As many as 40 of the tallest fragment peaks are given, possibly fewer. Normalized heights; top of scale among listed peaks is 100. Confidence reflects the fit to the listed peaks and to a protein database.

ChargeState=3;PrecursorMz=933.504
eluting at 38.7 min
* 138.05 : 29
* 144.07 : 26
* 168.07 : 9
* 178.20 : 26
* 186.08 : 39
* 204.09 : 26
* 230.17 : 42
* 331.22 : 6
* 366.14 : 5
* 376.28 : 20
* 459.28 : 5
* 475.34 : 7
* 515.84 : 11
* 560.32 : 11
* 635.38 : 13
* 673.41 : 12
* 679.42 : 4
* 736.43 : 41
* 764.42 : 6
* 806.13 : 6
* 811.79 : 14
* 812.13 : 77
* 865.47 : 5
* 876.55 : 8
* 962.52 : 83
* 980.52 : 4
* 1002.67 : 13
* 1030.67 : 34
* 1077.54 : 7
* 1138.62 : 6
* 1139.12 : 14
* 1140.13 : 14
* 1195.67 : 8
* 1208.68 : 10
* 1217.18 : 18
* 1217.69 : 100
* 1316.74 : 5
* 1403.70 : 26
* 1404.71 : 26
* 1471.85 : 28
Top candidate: (tmt)-TQTLK(tmt)PTQDPTEC(cam)VK(tmt), carrying O-linked sugar of composition HexNAc1Hex1 (+365.132 Da) at an undetermined site
Posterior probability: 90%
Measured neutral mass: 2797.490 Da
Fragment ions: {"y1": 376.28, "y2": 475.34, "y3": 635.38, "y4": 764.42, "y5": 865.47, "y6": 962.52, "y7": 1077.54, "y10": 1403.70, "b1": 331.22, "b2": 459.28, "b3": 560.32, "b4": 673.41, "b5": 1030.67, "b5 2+": 515.84, "b9": 1471.85, "b9 2+": 736.43, "a5": 1002.67, "ox HexNAc fragment": 138.05, "ox HexNAc fragment": 144.07, "ox HexNAc-2H2O": 168.07, "ox HexNAc-H2O": 186.08, "ox HexNAc": 204.09, "ox HexHexNAc": 366.14, "Y0 3+": 811.79, "Y0 2+": 1217.18, "whole tag": 230.17, "y10 M+1": 1404.71}

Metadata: Sampled organism(s): Mus musculus. Recorded for this sample: run type: fraction series; material: liver; genotype: Hlcs floxed; time: 24 h fasted; tmt mix: eGFP-injected control and iCre-injected Hlcs liver knockout; fraction: 6. Digest: trypsin. The mass spectrometer used was Orbitrap Fusion Lumos, with HCD as the fragmentation method.